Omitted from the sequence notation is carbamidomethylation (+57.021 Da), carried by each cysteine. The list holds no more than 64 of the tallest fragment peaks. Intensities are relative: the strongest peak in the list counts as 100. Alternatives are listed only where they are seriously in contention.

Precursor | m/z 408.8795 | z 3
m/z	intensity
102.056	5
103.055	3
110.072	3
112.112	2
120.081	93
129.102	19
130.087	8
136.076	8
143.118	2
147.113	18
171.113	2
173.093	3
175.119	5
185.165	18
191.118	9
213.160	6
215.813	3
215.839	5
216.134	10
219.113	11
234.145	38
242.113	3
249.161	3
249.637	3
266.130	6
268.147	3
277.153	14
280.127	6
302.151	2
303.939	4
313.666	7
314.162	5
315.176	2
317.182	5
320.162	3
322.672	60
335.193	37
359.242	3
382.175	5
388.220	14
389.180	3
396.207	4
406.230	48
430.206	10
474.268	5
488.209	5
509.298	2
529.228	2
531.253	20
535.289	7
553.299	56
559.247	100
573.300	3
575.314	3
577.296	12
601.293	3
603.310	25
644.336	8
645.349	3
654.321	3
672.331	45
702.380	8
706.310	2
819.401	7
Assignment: ASRDEIFATSK
Posterior probability: 0.99
Chemical formula: C52H85N15O19 | Theoretical neutral mass: 1223.6146 Da | Mass error: +1.7 ppm | From protein: Myosin-11 (Myh11, O08638) | Protein positions: 1666-1676
Assigned peaks: 102.06 is immonium E, 120.08 is immonium F, 129.10 is y1-H2O, 130.09 is y1-NH3, 147.11 is y1, 173.09 is internal AT, 191.12 is internal FA-CO, 216.13 is y2-H2O, 219.11 is internal FA, 234.15 is y2, 268.15 is y5-H2O 2+, 277.15 is y5 2+, 280.13 is b5 2+, 302.15 is internal FAT-H2O, 315.18 is b3, 317.18 is y3-H2O, 320.16 is internal FAT, 335.19 is y3, 388.22 is y4-H2O, 406.23 is y4, 430.21 is b4, 488.21 is internal SRDE, 531.25 is b10-NH3 2+, 535.29 is y5-H2O, 553.30 is y5, 559.25 is b5, 577.30 is y10 2+, 644.34 is a6, 654.32 is b6-H2O, 672.33 is b6, 819.40 is b7

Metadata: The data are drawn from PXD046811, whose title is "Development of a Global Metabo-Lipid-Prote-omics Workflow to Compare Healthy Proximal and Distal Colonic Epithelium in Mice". In terms of species, the sample is from Mus musculus. Experimental condition: genotype: wild type; health: healthy. Digestion was done with trypsin. Instrument: Q Exactive HF-X (fragmentation by HCD).